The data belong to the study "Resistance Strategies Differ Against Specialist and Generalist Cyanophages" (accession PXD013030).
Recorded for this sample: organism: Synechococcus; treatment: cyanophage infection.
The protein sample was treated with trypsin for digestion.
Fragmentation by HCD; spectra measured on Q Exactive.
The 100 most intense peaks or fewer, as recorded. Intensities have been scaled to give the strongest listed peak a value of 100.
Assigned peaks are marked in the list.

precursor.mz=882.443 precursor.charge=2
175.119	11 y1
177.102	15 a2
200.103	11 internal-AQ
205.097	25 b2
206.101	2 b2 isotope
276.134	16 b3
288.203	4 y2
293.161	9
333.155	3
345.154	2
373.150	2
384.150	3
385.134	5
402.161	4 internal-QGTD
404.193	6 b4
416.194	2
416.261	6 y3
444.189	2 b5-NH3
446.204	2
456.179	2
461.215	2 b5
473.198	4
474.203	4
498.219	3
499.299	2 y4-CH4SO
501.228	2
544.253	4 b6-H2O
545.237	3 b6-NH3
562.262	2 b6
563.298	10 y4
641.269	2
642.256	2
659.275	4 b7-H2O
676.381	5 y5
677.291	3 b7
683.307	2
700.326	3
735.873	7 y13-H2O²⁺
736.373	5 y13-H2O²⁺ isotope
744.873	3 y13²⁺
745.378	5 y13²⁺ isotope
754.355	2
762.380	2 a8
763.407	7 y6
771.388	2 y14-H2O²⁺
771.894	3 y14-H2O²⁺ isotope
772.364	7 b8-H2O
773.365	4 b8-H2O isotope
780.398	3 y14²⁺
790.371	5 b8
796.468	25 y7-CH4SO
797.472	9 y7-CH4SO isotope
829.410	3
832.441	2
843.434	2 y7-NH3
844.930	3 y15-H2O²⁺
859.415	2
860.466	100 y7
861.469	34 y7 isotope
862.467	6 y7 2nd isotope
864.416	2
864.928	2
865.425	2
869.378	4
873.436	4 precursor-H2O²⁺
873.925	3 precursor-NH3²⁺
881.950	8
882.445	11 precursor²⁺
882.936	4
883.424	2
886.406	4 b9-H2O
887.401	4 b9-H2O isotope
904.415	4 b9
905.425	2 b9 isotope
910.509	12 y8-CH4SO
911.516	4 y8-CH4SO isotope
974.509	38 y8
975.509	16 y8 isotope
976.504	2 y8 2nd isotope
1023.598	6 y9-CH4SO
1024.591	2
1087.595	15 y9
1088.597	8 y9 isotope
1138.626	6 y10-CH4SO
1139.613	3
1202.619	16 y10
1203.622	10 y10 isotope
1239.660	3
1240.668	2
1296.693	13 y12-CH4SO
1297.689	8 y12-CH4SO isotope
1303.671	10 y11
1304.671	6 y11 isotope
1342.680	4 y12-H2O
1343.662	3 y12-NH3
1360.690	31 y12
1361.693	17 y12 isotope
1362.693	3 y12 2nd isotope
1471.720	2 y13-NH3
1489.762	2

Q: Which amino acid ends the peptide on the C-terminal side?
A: R (arginine).

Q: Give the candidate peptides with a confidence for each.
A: GFAQGTDLNPSLM(+15.99)QIR (99%)

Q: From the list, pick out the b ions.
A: b2, b3, b4, b5, b6, b7, b8 and b9.

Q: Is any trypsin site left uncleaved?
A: It has none.

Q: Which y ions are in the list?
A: y1, y2, y3, y4, y5, y6, y7, y8, y9, y10, y11, y12, y13 and y14.